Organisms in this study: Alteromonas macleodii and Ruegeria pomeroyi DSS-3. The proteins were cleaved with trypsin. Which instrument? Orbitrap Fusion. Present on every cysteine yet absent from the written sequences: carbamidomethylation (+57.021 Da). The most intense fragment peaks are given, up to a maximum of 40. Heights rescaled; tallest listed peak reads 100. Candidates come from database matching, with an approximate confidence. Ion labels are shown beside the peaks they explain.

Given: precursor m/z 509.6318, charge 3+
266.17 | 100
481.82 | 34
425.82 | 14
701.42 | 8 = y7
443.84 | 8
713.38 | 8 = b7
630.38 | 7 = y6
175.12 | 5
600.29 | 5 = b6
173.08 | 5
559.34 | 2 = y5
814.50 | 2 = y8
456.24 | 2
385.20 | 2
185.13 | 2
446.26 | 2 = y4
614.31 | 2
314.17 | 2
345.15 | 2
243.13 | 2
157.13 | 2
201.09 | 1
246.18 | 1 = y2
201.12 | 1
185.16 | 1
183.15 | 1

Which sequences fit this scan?
- VKGDAEILAAIEAVK	secure

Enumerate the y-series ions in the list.
y2, y4, y5, y6, y7 and y8.

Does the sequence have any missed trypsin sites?
1 altogether: after K2.

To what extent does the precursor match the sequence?
theoretical_mz=509.6311; error=+1.3 ppm.